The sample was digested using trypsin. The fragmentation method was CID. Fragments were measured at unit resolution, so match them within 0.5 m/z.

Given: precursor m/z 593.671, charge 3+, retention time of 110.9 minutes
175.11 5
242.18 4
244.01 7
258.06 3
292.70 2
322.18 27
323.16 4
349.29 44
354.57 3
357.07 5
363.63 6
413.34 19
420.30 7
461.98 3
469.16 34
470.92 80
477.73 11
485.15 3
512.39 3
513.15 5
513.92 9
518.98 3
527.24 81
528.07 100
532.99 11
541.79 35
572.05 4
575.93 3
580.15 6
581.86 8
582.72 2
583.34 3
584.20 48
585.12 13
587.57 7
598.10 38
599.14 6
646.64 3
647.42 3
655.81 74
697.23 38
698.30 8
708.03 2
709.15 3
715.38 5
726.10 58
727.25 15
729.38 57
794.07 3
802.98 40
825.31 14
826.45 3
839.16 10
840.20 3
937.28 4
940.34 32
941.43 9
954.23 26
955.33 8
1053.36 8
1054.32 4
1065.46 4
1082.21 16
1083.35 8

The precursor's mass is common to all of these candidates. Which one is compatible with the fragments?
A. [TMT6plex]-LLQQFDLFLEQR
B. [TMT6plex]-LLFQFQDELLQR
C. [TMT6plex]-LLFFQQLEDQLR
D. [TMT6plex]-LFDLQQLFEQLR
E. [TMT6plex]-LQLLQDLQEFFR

[TMT6plex]-LQLLQDLQEFFR, option E. Matching the b and y ions to the spectrum gives 3 for A, 1 for B, 1 for C, 2 for D and 18 for E.

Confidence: 99%
Labelled peaks:
m/z 363.63: y5(2+)
m/z 413.34: b5(2+)
m/z 469.16: y3
m/z 470.92: b6(2+)
m/z 477.73: y7(2+)
m/z 527.24: b7(2+)
m/z 532.99: y8-NH3(2+) or y8-H2O(2+)
m/z 541.79: y8(2+)
m/z 580.15: y4-H2O
m/z 584.20: b3
m/z 585.12: b3 13C
m/z 598.10: y4
m/z 599.14: y4 13C
m/z 655.81: b9(2+)
m/z 697.23: b4
m/z 698.30: b4 13C
m/z 708.03: y5-H2O
m/z 709.15: y5-NH3
m/z 726.10: y5
m/z 727.25: y5 13C
m/z 729.38: b10(2+)
m/z 802.98: b11(2+)
m/z 825.31: b5
m/z 826.45: b5 13C
m/z 839.16: y6
m/z 840.20: y6 13C
m/z 940.34: b6
m/z 941.43: b6 13C
m/z 954.23: y7
m/z 955.33: y7 13C
m/z 1053.36: b7
m/z 1054.32: b7 13C
m/z 1082.21: y8
m/z 1083.35: y8 13C